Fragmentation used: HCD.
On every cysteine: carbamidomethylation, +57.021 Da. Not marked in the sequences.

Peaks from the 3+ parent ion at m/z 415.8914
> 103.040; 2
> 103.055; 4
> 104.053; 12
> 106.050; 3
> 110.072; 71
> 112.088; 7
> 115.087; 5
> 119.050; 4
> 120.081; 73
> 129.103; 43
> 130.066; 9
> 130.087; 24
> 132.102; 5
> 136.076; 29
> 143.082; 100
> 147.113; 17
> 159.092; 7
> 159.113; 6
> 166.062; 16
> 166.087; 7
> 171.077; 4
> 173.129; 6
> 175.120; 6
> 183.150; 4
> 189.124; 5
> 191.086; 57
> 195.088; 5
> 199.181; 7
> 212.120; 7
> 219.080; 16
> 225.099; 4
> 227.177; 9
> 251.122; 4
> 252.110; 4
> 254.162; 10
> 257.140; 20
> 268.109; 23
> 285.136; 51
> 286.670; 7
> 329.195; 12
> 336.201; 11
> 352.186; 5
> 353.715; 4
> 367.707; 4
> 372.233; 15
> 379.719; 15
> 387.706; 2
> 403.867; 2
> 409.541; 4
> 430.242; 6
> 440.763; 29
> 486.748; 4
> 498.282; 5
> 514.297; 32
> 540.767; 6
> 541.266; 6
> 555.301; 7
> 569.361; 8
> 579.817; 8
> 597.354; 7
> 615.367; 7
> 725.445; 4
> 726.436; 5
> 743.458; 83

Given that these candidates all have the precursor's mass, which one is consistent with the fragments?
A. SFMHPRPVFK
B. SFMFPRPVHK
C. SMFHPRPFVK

C.

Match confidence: firm
Peak annotations:
  147.11 y1
  743.46 y6
  372.23 y6++
  440.76 y7++
  514.30 y8++
  579.82 y9++
  219.08 b2
  252.11 b4++
  129.10 y1-H2O
  130.09 y1-NH3
  726.44 y6-NH3
  191.09 a2
  254.16 int PR
  257.14 int FH-CO
  285.14 int FH
  498.28 int PRPF
  597.35 int PRPFV
  104.05 Imm-M
  110.07 Imm-H
  112.09 Imm-R-NH3
  120.08 Imm-F